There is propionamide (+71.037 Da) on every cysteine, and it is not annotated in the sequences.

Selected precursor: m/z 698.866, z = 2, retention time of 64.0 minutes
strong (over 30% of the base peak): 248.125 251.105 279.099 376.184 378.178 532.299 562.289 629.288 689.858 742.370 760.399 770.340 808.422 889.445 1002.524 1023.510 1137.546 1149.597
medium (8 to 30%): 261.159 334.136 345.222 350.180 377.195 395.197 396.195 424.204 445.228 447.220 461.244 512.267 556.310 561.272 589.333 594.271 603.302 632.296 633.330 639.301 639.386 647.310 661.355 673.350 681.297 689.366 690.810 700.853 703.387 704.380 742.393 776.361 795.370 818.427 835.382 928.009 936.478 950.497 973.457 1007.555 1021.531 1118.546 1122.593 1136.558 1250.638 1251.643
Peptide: LFDANKAELFTQ (near certain, 99%)
Modifications: none | Molecular formula: C64H97N15O20 | Matched intensity: 36% | Backbone bonds with an ion: 10 of 11 | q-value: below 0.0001 | Observed mass: 1395.717 Da | Peptide ends: one end was not made by the enzyme | Residues the ladder does not order: L1-F2
Peak assignments:
m/z 889.445: b(8)
m/z 1002.524: b(9)
m/z 760.399: b(7)
m/z 1149.597: b(10)
m/z 376.184: b(3)
m/z 689.858: prec-H2O^2
m/z 248.125: y(2)
m/z 1136.558: y(10)
m/z 1118.546: y(10)-H2O
m/z 742.393: b(7)-H2O
m/z 1021.531: y(9)
m/z 395.197: y(3)
m/z 561.272: b(5)
m/z 261.159: b(2)
m/z 950.497: y(8)
m/z 445.228: b(8)^2
m/z 689.366: b(6)
m/z 1251.643: b(11) 13C
m/z 447.220: b(4)
m/z 818.427: y(7)-H2O
m/z 1250.638: b(11)

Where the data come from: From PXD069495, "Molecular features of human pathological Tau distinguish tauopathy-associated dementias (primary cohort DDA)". Taxonomy: Homo sapiens. The peptides result from digestion with trypsin. Acquisition was done on timsTOF Pro.